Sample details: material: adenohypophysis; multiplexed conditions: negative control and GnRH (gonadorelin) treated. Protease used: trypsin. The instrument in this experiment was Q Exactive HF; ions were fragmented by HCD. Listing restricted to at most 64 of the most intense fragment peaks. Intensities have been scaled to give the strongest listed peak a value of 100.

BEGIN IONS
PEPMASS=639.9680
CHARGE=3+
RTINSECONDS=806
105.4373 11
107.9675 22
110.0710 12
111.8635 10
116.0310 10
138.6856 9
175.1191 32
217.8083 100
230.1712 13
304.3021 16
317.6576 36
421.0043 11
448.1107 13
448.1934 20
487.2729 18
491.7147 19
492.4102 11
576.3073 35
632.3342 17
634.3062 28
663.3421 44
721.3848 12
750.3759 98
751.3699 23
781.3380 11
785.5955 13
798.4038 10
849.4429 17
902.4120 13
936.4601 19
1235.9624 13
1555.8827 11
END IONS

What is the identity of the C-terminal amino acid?
R, that is, arginine.

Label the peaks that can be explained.
175.1191 → y1 +R
576.3073 → y6
663.3421 → y7 +S
750.3759 → y8 +S
849.4429 → y9 +V
487.2729 → b2 +[+229.1629]-EQ
634.3062 → b3 +M[+15.9949]
781.3380 → b4 +M[+15.9949]
230.1712 → tag ion

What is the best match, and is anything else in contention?
[+229.1629]-EQM[+15.9949]M[+15.9949]NSSVSSGSGSLR (99%)

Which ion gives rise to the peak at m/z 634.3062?
m/z 634.3062, ion b3, the first 3 residues (EQM), charge 1+.